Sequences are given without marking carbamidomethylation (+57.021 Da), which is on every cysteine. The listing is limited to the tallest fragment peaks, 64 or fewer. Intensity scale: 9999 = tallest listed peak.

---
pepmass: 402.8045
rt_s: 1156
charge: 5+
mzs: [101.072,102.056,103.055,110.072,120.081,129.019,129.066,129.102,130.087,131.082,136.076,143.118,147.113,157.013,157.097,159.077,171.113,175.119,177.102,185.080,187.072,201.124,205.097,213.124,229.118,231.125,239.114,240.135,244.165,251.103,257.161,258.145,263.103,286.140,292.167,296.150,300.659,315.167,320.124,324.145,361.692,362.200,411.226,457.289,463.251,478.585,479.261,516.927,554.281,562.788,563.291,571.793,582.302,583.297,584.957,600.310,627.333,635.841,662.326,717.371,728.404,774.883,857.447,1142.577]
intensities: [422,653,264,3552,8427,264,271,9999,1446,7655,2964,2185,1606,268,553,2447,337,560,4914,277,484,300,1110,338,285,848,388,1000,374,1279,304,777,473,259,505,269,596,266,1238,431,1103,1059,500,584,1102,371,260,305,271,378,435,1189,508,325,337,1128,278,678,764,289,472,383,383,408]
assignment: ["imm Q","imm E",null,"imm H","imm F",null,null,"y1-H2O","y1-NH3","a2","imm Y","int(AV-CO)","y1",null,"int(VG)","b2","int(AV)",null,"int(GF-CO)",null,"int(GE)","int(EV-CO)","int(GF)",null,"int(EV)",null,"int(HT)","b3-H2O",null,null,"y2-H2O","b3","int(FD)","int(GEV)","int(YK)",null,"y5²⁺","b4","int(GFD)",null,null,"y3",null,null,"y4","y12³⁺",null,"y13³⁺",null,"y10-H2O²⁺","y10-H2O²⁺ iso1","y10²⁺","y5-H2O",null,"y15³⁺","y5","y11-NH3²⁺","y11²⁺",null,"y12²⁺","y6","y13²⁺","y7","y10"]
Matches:
1. SAVGFDYKGEVEKHTSQK, near certain, 99%
Modifications: none | Calculated mass: 2008.9854 Da | Backbone bonds with an ion: 13 of 17 | Precursor neutral mass: 2008.986 Da | Stretches of unproven order: S1-A2, G9-V11, S16-Q17

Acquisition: The sample was prepared from Homo sapiens. Conditions of this sample: material: peripheral blood mononuclear cells; treatment: untreated control; extract: nuclear proteins; method: Q Exactive LC-MS/MS. The protein sample was treated with trypsin for digestion. Ions fragmented via HCD.